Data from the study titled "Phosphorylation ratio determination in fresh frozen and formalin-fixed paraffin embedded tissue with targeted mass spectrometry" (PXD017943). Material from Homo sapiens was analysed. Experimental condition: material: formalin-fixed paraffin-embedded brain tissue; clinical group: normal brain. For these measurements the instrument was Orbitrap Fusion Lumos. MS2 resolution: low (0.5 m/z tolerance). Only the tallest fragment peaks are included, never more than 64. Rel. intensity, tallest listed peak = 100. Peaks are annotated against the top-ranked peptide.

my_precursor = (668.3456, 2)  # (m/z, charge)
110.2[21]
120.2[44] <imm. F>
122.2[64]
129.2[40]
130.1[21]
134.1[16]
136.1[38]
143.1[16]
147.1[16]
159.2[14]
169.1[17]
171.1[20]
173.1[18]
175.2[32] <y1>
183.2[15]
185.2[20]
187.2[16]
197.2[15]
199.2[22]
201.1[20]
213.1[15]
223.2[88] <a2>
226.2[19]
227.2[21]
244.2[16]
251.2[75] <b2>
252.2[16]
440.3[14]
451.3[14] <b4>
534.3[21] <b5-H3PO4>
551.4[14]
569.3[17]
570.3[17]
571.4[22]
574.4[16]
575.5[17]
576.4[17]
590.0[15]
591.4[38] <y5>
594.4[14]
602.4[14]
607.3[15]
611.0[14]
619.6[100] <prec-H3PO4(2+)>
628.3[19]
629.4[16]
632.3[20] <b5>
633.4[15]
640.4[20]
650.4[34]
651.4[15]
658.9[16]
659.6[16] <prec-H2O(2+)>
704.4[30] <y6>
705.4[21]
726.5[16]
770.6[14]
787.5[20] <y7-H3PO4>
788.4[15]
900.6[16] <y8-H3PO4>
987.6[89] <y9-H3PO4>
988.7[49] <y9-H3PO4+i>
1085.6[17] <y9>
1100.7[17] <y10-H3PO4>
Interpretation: HISLT(+79.97)LPATFR - probable, 95%; else HIS(+79.97)LTLPATFR - outside chance, 5%
The fragments leave the site open.
Modified residues: phosphorylation on T5 | Calculated monoisotopic mass: 1334.6748 Da | Explained intensity: 43% | Bond coverage: 5 of 10 | Protein: Multivesicular body subunit 12B (MVB12B, Q9H7P6) | Taxon: Homo sapiens | Residues whose order the peaks leave open: H1-I2, S3-L4, P7-F10